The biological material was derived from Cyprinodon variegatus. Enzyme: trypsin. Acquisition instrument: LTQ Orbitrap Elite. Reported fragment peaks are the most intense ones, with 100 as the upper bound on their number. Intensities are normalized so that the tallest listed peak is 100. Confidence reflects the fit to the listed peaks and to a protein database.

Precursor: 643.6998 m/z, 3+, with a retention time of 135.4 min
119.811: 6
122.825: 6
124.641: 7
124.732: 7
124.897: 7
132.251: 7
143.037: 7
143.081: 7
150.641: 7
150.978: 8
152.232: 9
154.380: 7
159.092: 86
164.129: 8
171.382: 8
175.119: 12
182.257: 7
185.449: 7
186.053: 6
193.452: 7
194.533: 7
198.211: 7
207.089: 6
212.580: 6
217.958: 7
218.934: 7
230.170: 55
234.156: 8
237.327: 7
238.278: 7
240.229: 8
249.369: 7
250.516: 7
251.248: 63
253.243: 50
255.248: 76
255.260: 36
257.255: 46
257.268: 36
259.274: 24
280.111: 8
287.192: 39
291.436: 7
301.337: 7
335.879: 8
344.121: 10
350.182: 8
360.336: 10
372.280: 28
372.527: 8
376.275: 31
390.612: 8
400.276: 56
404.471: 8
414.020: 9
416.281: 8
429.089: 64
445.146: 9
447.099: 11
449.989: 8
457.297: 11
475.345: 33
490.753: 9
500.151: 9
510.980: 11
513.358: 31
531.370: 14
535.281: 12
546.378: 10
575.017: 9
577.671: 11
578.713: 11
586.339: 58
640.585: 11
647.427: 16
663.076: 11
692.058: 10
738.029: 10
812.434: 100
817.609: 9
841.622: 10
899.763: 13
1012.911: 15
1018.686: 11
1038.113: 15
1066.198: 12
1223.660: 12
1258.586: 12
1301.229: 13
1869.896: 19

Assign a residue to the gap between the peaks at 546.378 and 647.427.
Here the gap is 101.049, a match for threonine (T) with its residue mass of 101.048.

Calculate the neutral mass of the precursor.
Using (m/z − 1.00728) × 3, the mass is 1928.078 Da.

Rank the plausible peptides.
[+229.1629]-NLEPEWAAAATAVK[+229.1629], secure, 99%

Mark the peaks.
ion	m/z
y1	376.275
y2	475.345
y3	546.378
y4	647.427
b2	457.297
b3	586.339
b5	812.434
immonium W	159.092
tag ion	230.170

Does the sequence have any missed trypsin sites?
Zero.

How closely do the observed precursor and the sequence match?
The theoretical m/z is 643.6997, which gives an error of +0.1 ppm.